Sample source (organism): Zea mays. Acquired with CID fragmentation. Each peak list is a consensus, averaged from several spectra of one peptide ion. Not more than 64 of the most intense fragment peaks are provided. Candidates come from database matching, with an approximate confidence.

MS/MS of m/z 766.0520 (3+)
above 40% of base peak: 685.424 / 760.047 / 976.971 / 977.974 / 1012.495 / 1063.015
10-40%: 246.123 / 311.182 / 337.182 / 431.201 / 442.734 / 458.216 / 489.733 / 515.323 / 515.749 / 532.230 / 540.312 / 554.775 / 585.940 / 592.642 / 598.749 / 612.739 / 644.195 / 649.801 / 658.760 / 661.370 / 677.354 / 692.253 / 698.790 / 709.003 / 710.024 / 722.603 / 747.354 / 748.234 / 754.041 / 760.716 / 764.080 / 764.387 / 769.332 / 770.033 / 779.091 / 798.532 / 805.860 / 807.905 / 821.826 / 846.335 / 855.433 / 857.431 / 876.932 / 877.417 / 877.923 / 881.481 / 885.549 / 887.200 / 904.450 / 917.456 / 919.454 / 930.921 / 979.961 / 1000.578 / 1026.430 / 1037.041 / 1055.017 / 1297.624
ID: GITADEN[Deamidated]TAAHDVDSLGIINLR (prob. 0.90)
Mods: deamidation on N7 | Molecular formula: C96H158N28O37 | Monoisotopic mass: 2295.1343 Da | Explained intensity: 21% | Residues whose order the peaks leave open: G1-D5, N7-V13, G17-I18, I19-R22
Assigned peaks: b5 (458.216), y4 (515.323), y6 (685.424), p-H2O(3+) (760.047), y7 (798.532), y16(2+) (855.433), y8 (885.549), y9 (1000.578), y20-NH3(2+) (1055.017)